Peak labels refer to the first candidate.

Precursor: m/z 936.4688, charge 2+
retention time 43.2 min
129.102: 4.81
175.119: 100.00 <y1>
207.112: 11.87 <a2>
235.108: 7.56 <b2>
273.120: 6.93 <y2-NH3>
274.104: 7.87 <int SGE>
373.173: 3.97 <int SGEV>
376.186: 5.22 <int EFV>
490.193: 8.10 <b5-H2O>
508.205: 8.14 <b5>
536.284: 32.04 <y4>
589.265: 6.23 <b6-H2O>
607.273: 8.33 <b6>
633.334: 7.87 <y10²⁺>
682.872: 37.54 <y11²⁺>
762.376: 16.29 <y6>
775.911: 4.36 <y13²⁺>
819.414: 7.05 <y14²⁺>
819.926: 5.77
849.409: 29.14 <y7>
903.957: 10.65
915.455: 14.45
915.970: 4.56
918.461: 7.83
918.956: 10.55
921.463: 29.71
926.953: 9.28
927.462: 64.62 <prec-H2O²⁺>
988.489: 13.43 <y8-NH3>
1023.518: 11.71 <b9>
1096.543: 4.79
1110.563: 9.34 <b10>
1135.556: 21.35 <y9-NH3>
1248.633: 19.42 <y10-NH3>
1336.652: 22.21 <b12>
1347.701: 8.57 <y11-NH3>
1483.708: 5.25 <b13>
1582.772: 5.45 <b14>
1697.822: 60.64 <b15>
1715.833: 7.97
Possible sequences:
* SFSGEVLFRSPEFVDR (secure, 99%)
Molecular formula: C85H126N22O26; Monoisotopic mass: 1870.9214 Da; Order taken from the database: S1-F2, G4-E5, L7-R9, P11-E12

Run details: Fragmented by HCD. These are synthetic peptides, not a digest.